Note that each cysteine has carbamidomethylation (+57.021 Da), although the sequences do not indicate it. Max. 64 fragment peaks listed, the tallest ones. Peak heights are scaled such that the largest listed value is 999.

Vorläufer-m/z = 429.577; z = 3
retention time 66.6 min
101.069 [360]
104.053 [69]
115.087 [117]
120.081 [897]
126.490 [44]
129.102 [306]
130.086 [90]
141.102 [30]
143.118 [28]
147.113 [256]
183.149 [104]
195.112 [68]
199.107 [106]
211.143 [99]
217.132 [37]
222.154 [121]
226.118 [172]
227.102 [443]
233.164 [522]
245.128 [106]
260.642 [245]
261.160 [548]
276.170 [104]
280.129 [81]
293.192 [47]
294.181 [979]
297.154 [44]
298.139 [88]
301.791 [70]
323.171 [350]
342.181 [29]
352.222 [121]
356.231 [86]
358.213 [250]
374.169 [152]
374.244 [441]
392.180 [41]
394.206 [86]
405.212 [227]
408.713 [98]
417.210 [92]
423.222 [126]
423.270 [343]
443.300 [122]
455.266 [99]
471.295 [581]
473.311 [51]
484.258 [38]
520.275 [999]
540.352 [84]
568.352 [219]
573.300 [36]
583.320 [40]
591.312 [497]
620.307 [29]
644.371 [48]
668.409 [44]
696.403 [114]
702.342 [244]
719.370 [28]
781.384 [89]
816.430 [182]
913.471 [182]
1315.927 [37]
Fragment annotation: 147.113: y1 +K, 294.181: y2 +F, 423.222: y3 +E, 520.275: y4 +P, 260.642: y4²⁺, 591.312: y5 +A, 719.370: y6 +Q, 816.430: y7 +P, 408.713: y7²⁺, 913.471: y8 +P, 261.160: b2 +FL, 374.244: b3 +L, 471.295: b4 +P, 568.352: b5 +P, 696.403: b6 +Q, 129.102: y1-H2O, 130.086: y1-NH3, 276.170: y2-H2O, 405.212: y3-H2O, 573.300: y5-H2O, 702.342: y6-NH3, 356.231: b3-H2O, 233.164: a2, 443.300: a4, 540.352: a5, 668.409: a6, 183.149: internal LP-CO, 195.112: internal PP, 199.107: internal PE-CO, 211.143: internal LP, 226.118: internal PQ, 227.102: internal PE, 280.129: internal APE-H2O, 297.154: internal PQA, 298.139: internal APE, 323.171: internal PPQ, 374.169: internal PEF, 394.206: internal PPQA, 101.069: Imm-Q, 120.081: Imm-F
Call: FLLPPQAPEFK
Estimated confidence: very high
Other possibilities: nothing close
PTMs: none | Elemental formula: C64H95N13O15 | Theoretical neutral mass: 1285.7071 Da | Bond coverage: 9 of 10 | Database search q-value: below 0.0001 | Measured neutral mass: 1285.709 Da

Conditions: Origin (species): Sordaria macrospora. Protease used: trypsin.